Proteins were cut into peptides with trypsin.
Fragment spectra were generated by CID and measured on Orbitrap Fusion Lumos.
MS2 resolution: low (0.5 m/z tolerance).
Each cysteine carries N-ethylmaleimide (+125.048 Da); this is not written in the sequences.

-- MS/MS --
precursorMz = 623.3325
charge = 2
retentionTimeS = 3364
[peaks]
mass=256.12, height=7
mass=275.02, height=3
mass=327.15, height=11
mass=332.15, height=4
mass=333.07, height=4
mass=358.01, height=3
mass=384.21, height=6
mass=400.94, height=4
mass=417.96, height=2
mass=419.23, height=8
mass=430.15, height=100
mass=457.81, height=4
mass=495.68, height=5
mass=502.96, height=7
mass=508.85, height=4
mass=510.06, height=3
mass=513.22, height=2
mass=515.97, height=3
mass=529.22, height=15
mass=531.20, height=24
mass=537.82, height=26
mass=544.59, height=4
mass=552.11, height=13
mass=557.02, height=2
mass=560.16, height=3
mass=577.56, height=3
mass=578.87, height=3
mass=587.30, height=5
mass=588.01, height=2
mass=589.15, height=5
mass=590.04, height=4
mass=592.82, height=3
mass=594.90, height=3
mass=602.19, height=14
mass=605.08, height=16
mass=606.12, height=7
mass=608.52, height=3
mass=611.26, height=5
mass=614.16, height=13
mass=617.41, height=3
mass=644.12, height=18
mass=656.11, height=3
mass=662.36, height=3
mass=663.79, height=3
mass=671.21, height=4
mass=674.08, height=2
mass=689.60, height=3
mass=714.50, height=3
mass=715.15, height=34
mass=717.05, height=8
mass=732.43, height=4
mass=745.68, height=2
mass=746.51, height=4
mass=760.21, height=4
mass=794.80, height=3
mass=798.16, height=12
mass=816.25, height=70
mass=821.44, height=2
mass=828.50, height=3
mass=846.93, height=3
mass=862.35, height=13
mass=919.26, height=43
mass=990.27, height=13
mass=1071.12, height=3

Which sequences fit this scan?
#1 AALAGFADVPGTR 99%

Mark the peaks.
256.12 = b3, 327.15 = b4, 384.21 = b5, 430.15 = y4, 513.22 = b6-H2O, 529.22 = y5, 531.20 = b6, 552.11 = y11²⁺, 602.19 = b7, 614.16 = prec-H2O²⁺, 644.12 = y6, 715.15 = y7, 798.16 = b9-H2O, 816.25 = b9, 862.35 = y8, 919.26 = y9, 990.27 = y10

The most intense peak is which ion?
m/z 430.15 is identified as y4, representing the last 4 residues (PGTR), charge 1+.

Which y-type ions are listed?
y4, y5, y6, y7, y8, y9, y10 and y11.

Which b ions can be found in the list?
b3, b4, b5, b6, b7 and b9.

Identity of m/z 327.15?
Peak at m/z 327.15, assigned b4: the first 4 residues (AALA), charge 1+.